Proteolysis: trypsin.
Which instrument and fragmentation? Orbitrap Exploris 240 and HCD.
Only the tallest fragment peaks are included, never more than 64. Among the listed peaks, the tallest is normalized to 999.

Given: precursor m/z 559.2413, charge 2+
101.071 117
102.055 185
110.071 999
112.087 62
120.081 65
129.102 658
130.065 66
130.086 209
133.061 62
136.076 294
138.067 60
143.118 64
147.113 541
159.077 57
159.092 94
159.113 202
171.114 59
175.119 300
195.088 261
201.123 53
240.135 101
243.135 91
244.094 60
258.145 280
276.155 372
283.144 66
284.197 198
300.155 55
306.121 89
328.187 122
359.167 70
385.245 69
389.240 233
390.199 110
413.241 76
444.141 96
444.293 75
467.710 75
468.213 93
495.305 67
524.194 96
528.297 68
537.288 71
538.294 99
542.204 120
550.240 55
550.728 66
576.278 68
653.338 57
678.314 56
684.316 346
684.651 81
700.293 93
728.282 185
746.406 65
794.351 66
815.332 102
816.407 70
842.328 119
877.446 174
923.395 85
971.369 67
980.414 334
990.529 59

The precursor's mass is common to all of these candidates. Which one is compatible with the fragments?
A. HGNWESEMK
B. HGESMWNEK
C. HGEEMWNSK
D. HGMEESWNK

Option: B; peptide: HGESMWNEK. b and y ions matched in the spectrum: 5 for A, 12 for B, 6 for C and 5 for D.

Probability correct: 99%
Assignments: {"102.055": "E immonium", "110.071": "H immonium", "129.102": "y1-H2O", "130.086": "y1-NH3", "147.113": "y1", "159.092": "W immonium", "195.088": "b2", "244.094": "internal-NE", "258.145": "y2-H2O", "276.155": "y2", "306.121": "b3-H2O", "390.199": "y3", "524.194": "b5-H2O", "542.204": "b5", "550.240": "prec-H2O++", "550.728": "prec-NH3++", "576.278": "y4", "700.293": "a6", "728.282": "b6", "794.351": "y6", "842.328": "b7", "923.395": "y7", "971.369": "b8", "980.414": "y8"}